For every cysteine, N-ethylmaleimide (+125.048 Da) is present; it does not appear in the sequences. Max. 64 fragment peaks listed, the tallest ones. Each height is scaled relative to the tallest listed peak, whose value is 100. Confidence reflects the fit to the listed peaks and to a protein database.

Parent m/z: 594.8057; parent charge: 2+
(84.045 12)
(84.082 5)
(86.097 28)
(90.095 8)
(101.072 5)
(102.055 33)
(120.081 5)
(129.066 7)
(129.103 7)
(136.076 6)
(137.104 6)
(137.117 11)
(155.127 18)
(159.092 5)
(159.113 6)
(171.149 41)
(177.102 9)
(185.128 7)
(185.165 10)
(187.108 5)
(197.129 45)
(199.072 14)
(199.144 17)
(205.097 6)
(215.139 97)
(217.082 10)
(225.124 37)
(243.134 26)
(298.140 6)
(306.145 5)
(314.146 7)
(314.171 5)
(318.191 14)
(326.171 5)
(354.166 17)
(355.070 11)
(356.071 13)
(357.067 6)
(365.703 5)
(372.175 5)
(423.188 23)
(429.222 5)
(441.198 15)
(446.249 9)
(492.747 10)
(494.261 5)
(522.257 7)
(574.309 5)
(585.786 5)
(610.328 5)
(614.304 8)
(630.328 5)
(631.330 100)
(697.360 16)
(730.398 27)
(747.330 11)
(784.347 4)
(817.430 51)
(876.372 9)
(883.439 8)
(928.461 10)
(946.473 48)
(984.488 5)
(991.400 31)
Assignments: 84.045 -> immonium E-H2O; 86.097 -> immonium L/I; 101.072 -> immonium Q; 102.055 -> a1; 136.076 -> immonium Y; 137.117 -> y1-H2O; 155.127 -> y1; 159.113 -> internal SV-CO; 187.108 -> internal SV; 199.072 -> internal ES-H2O; 215.139 -> a2; 217.082 -> internal ES; 225.124 -> b2-H2O; 243.134 -> b2; 314.146 -> internal GQQ; 318.191 -> y2; 354.166 -> b3-H2O; 365.703 -> y6++; 372.175 -> b3; 429.222 -> y3-NH3; 441.198 -> b4-H2O; 446.249 -> y3; 574.309 -> y4; 614.304 -> y5-NH3; 631.330 -> y5; 730.398 -> y6; 817.430 -> y7; 928.461 -> y8-H2O; 946.473 -> y8
Candidate sequences: {"EIESVGQQYK[Label:13C(6)15N(2)]": "99%"}
Monoisotopic mass: 1187.5914 Da; Precursor error: +4.6 ppm; Explained intensity: 63%; Cleavages seen: 8 of 9; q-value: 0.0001; Order not shown by the fragments: E1-I2

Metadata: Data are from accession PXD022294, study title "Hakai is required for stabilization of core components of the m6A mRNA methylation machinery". The material is from Drosophila melanogaster. S2R+ cells depleted by dsRNA over 6 days, MG132 for 6 h before RIPA lysis; SILAC heavy/light lysates mixed 1:1, in-gel trypsin digestion, C18 StageTips; LC-MS/MS on Q Exactive Plus, MaxQuant quantification. Proteolysis: trypsin. How were the spectra acquired? On Q Exactive Plus, using HCD.